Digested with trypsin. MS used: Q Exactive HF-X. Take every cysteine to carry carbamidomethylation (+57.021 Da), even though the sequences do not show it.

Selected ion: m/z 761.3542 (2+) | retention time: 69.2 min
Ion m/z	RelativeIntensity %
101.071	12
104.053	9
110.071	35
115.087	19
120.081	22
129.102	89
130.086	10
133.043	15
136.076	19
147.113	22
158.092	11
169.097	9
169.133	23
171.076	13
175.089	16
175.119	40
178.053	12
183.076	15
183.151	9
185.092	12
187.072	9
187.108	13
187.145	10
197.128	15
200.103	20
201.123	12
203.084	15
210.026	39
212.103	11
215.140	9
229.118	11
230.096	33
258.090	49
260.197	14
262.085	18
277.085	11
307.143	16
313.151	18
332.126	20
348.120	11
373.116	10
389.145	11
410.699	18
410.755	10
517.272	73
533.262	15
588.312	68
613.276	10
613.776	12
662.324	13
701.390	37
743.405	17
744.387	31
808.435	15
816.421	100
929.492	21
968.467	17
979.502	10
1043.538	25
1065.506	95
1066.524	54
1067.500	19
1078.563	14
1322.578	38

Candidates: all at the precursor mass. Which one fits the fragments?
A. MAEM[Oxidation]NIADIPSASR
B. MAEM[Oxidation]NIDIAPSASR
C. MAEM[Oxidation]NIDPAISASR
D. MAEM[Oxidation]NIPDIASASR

B, i.e. MAEM[Oxidation]NIDIAPSASR.

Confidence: secure
Matched peaks:
| m/z | ion |
|---|---|
| 104.053 | Imm-M |
| 158.092 | y1-NH3+ |
| 175.089 | a2+ |
| 175.119 | y1+ |
| 203.084 | b2+ |
| 332.126 | b3+ |
| 348.120 | AEM[Oxidation] internal |
| 517.272 | y5+ |
| 588.312 | y6+ |
| 701.390 | y7+ |
| 816.421 | y8+ |
| 929.492 | y9+ |
| 1043.538 | y10+ |